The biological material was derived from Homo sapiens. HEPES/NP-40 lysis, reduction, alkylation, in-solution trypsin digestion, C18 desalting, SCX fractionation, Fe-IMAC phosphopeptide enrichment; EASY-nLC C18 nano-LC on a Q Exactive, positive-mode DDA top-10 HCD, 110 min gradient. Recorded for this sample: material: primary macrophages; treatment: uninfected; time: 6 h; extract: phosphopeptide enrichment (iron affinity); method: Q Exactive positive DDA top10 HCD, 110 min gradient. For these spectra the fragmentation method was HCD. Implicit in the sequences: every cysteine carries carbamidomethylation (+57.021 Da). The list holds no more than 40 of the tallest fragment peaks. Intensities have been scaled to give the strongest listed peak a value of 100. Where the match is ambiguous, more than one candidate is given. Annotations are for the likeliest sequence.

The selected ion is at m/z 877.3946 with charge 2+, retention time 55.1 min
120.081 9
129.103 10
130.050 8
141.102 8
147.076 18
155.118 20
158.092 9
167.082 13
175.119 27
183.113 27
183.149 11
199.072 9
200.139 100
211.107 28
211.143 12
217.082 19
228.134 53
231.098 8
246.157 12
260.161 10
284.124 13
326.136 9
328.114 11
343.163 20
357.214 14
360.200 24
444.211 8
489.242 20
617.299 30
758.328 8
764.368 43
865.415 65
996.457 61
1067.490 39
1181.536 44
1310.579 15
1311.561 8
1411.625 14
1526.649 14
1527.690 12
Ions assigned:
mz,ion
175.119,y1
246.157,y2
360.200,y3
489.242,y4
617.299,y5
764.368,y6
865.415,y7
996.457,y8
1067.490,y9
1181.536,y10
1310.579,y11
1411.625,y12
1526.649,y13
228.134,b2
343.163,b3
444.211,b4
758.328,b7
158.092,y1-NH3
211.107,b2-NH3
326.136,b3-NH3
200.139,a2
199.072,internal DT-H2O
217.082,internal DT
231.098,internal TE
120.081,immonium F
Call: NLDTENAMTFQENAR, probability 99%
Mods: none
Bonds covered: 13 of 14
Protein: Integrin alpha-M (ITGAM, P11215)
Position in protein: 18-32
Species: Homo sapiens
Order taken from the database: N1-L2